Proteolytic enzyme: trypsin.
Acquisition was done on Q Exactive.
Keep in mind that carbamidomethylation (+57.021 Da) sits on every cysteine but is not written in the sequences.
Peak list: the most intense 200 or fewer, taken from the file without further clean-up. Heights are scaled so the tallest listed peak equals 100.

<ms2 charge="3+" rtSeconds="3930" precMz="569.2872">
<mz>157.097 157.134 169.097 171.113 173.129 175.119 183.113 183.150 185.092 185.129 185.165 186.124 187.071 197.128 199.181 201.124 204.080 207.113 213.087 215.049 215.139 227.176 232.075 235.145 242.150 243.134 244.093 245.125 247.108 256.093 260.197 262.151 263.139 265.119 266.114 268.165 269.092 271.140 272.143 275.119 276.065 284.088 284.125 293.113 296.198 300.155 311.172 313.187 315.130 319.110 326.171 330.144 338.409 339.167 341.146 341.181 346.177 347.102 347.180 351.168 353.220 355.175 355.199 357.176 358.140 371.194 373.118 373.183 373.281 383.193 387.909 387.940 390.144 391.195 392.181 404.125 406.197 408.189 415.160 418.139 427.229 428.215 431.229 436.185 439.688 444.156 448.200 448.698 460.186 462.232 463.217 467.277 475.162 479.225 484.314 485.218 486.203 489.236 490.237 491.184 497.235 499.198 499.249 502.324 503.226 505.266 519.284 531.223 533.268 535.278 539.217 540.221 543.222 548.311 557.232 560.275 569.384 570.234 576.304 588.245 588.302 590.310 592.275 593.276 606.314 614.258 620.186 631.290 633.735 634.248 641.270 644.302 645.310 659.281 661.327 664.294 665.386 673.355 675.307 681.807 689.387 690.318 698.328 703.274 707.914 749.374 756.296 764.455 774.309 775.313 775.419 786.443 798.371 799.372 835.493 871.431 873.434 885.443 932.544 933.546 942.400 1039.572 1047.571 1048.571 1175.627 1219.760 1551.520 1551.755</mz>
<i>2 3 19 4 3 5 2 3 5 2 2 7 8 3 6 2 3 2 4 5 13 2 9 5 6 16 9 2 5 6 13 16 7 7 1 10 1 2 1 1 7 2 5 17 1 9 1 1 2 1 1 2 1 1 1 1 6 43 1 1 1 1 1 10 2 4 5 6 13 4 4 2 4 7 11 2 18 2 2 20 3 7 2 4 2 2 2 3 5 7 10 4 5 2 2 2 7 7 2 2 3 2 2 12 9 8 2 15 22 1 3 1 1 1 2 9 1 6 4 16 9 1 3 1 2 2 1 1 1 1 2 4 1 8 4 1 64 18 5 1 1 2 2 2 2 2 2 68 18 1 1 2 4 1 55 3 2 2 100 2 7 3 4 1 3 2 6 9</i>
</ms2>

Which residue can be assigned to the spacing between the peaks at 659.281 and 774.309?
That is a gap of 115.028, so it matches aspartate (D) (residue mass 115.027).

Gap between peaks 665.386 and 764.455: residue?
Observed 99.069, residue mass 99.068, matched to valine (V).

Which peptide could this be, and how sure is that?
1. ACDALGADPAVYELLK | confident

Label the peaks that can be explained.
157.134 internal AL-CO; 169.097 internal PA; 171.113 internal LG; 185.092 internal DP-CO; 185.129 internal AL; 187.071 internal DA; 199.181 internal LL-CO; 204.080 a2; 213.087 internal DP; 215.139 internal EL-CO; 227.176 internal LL; 232.075 b2; 235.145 internal VY-CO; 242.150 internal ALG; 243.134 internal EL; 244.093 internal GAD; 260.197 y2; 263.139 internal VY; 265.119 internal YE-CO; 268.165 internal PAV; 276.065 internal CD; 284.125 internal ADP; 293.113 internal YE; 300.155 internal DAL; 313.187 internal ALGA; 319.110 a3; 341.146 internal GADP; 347.102 b3; 357.176 internal DALG; 373.281 y3; 383.193 internal DPAV; 390.144 a4; 392.181 internal VYE; 406.197 internal YEL; 418.139 b4; 431.229 internal PAVY; 460.186 internal CDAL; 463.217 internal AVYE; 484.314 y4-H2O; 502.324 y4; 503.226 a5; 505.266 internal VYEL; 519.284 internal YELL; 531.223 b5; 560.275 internal PAVYE; 588.245 b6; 631.290 a7; 641.270 b7-H2O; 659.281 b7; 665.386 y5; 673.355 internal PAVYEL; 756.296 b8-H2O; 764.455 y6; 774.309 b8; 775.313 b8 isotope; 835.493 y7; 932.544 y8; 933.546 y8 isotope; 942.400 b10; 1047.571 y9; 1048.571 y9 isotope; 1175.627 y11

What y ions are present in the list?
y2, y3, y4, y5, y6, y7, y8, y9 and y11.

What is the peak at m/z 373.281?
m/z 373.281 is due to y3, that is, the last 3 residues (LLK), charge 1+.